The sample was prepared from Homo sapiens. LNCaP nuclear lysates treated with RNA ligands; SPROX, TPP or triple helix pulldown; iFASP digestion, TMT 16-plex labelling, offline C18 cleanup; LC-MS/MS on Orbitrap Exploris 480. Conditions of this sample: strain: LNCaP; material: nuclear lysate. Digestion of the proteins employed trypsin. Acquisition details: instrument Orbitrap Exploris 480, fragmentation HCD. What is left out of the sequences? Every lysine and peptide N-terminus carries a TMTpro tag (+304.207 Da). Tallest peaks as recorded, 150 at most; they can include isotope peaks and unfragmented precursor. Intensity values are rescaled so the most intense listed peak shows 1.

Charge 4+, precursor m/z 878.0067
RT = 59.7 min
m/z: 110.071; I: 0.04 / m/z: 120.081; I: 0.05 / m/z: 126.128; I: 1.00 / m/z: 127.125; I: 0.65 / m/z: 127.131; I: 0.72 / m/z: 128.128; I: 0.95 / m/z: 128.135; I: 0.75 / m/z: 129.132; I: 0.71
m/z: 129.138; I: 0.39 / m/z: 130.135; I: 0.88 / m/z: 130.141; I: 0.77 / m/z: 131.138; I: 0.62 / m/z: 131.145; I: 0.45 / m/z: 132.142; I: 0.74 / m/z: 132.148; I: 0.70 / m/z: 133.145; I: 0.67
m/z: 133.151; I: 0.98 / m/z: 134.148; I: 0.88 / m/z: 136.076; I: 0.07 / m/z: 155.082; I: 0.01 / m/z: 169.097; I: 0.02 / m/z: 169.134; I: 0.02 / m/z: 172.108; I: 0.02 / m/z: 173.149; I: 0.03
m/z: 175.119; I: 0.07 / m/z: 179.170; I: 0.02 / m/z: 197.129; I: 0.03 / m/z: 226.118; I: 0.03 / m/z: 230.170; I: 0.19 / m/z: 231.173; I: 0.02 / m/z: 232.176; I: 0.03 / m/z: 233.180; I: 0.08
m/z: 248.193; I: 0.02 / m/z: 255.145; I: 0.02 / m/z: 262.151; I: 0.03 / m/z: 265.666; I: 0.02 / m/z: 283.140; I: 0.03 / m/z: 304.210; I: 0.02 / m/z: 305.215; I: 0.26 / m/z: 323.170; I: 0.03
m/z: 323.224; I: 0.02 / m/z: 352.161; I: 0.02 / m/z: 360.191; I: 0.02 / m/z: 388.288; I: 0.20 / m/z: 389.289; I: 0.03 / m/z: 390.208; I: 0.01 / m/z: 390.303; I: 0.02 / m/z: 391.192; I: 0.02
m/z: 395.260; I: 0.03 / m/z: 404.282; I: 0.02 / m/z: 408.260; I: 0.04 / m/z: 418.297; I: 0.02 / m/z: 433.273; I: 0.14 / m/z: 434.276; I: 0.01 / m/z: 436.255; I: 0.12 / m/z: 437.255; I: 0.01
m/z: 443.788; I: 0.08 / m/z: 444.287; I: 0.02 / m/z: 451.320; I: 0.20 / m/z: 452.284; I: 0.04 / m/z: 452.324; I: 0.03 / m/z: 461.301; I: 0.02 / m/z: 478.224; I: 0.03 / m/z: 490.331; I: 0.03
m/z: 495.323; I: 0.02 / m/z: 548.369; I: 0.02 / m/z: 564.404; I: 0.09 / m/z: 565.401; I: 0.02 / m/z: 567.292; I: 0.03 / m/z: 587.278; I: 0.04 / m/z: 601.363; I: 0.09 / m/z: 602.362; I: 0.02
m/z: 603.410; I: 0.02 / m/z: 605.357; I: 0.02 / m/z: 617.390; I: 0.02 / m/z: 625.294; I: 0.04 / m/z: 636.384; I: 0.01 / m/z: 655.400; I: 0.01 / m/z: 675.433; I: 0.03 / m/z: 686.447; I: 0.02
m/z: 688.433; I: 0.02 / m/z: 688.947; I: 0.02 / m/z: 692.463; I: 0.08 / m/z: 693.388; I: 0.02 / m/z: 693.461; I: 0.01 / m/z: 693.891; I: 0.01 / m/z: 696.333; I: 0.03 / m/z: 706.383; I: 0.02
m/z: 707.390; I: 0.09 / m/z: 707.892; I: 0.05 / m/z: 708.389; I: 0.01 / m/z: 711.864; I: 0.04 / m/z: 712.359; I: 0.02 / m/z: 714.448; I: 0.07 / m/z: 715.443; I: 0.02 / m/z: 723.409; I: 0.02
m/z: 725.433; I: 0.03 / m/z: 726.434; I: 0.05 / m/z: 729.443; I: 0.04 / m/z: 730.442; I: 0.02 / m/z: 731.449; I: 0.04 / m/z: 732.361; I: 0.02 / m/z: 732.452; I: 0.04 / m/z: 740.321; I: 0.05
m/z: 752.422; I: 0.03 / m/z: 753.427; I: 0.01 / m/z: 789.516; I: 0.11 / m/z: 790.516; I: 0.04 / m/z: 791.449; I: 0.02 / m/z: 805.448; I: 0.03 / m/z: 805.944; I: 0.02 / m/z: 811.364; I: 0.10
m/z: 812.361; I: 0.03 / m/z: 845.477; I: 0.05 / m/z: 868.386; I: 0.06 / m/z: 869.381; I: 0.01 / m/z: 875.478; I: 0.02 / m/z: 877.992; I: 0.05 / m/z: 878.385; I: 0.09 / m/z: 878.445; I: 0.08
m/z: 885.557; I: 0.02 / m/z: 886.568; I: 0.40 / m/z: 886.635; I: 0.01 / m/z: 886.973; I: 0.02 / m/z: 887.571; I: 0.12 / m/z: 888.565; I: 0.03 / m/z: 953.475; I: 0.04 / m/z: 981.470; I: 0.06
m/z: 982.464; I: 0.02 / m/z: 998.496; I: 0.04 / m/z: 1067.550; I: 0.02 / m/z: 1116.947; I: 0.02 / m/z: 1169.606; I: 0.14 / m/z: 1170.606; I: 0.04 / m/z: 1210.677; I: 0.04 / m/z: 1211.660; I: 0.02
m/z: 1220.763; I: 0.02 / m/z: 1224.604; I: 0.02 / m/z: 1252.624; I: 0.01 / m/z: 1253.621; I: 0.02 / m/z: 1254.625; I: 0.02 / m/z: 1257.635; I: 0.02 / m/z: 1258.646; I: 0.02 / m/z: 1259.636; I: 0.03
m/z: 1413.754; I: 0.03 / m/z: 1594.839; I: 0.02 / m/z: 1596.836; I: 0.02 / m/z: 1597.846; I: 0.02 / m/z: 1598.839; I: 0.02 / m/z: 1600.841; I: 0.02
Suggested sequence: MMEN(deam)GIKPVYVFDGKPPQLK
ID confidence: 99%
Also possible: nothing close
Molecular formula: C137[13C]28H266N28[15N]8O41S2
Precursor error: -0.1 ppm
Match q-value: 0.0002
Assigned peaks: 451.320 y1, 564.404 y2, 692.463 y3, 789.516 y4, 395.260 y4(2+), 886.568 y5, 443.788 y5(2+), 436.255 b1, 567.292 b2, 696.333 b3, 811.364 b4, 868.386 b5, 981.470 b6, 707.390 b7(2+), 805.448 b9(2+), 675.433 y3-17, 408.260 a1, 953.475 a6, 323.170 int(PPQ), 360.191 int(PVY), 603.410 int(GIK), 605.357 int(DGK), 752.422 int(FDGK), 120.081 imm(F), 136.076 imm(Y), 305.215 tag ion, 126.128 reporter, 127.125 reporter, 127.131 reporter, 128.128 reporter, 128.135 reporter, 129.132 reporter, 129.138 reporter, 130.135 reporter, 130.141 reporter, 131.138 reporter, 131.145 reporter, 132.142 reporter, 132.148 reporter, 133.145 reporter, 133.151 reporter, 134.148 reporter, 437.255 b1 isotope, 444.287 y5(2+) isotope, 452.324 y1 isotope, 693.461 y3 isotope, 707.892 b7(2+) isotope, 708.389 b7(2+) 2nd isotope, 753.427 int(FDGK) isotope, 790.516 y4 isotope, 805.944 b9(2+) isotope, 812.361 b4 isotope, 887.571 y5 isotope